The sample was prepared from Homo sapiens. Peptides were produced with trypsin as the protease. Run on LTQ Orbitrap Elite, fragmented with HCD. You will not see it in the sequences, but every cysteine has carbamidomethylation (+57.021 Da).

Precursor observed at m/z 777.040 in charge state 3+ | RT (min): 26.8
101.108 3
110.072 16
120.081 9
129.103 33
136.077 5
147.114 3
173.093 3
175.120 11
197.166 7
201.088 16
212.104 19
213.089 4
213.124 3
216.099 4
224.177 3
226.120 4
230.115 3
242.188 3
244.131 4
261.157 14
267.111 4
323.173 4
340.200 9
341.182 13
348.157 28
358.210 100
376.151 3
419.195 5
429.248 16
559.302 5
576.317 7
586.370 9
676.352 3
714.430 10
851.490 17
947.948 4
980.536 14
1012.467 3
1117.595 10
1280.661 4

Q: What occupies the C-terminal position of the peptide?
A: It is arginine (R).

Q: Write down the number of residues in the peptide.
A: 19 residues long.

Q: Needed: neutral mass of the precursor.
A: That works out to 2328.098 Da: (m/z − 1.00728) × 3.

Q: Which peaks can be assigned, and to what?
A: a1 (101.108), immonium H (110.072), immonium Y (136.077), y1 (175.120), b2-H2O (224.177), b2 (242.188), y9 2+ (559.302), y5 (586.370), y11 2+ (676.352), y6 (714.430), y7 (851.490), y8 (980.536), y9 (1117.595), y10 (1280.661)

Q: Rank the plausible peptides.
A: KLESEM(ox)EDAYHEHQANLLR
ID confidence: 0.99